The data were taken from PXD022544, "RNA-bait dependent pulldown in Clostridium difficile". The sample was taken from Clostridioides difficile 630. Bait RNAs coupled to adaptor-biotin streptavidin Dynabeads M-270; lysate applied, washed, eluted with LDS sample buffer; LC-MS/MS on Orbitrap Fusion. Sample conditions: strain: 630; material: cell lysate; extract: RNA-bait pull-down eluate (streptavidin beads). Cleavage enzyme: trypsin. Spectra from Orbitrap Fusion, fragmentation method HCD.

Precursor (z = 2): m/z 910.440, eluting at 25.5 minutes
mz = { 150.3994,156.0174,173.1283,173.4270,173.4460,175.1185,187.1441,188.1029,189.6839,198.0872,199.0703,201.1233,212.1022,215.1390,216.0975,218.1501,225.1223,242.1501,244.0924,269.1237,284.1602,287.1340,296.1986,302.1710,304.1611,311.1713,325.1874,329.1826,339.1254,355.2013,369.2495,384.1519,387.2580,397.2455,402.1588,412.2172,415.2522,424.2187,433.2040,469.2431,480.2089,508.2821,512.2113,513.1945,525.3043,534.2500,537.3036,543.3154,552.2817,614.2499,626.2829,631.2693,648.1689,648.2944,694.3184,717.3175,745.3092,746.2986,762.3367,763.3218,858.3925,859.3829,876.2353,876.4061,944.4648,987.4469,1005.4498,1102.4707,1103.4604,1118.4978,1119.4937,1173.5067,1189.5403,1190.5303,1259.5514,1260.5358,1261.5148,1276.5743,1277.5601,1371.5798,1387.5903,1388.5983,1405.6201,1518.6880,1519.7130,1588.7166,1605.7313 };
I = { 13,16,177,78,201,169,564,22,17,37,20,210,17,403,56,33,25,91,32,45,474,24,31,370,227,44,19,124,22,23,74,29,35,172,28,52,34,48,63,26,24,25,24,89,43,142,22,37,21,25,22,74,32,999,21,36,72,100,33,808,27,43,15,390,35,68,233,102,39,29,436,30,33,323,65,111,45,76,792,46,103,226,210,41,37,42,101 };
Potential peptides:
1) TLSLQSANEIN[+0.9840]NTEER (98%)
PTMs: deamidation on N11
Chemical formula: C73H122N22O32
Bonds covered: 14 of 15
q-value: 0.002
From protein: Flagellin (fliC, Q18CX7)
Protein positions: 92-107
Species: Clostridioides difficile
Observed mass: 1818.865 Da
Residues the ladder does not order: T1-L2
Annotation: 648.29 y_5, 763.32 y_6, 1277.56 y_11, 187.14 a_2, 284.16 b_3-H2O, 1119.49 y_9, 215.14 b_2, 876.41 y_7, 302.17 b_3, 1190.53 y_10, 1005.45 y_8, 304.16 y_2, 1388.60 y_12-NH3, 201.12 internal-LS, 1405.62 y_12, 173.13 internal-LS-CO, 397.25 b_4-H2O, 175.12 y_1, 534.25 y_4, 329.18 internal-SLQ, 1260.54 y_11-NH3, 1102.47 y_9-NH3, 1605.73 y_14, 746.30 y_6-NH3, 242.15 internal-LQ, 631.27 y_5-NH3, 745.31 y_6-H2O, 987.45 y_8-H2O, 1259.55 y_11-H2O, 433.20 y_3, 216.10 internal-QS, 311.17 internal-SLQ-H2O, 525.30 b_5-H2O, 859.38 y_7-NH3, 1588.72 y_14-NH3, 1518.69 y_13, 543.32 b_5, 198.09 internal-QS-H2O, 944.46 b_9, 387.26 a_4, 415.25 b_4, 244.09 internal-NE, 1173.51 y_10-NH3, 402.16 internal-SANE, 858.39 y_7-H2O, 287.13 y_2-NH3, 188.10 internal-QS-CO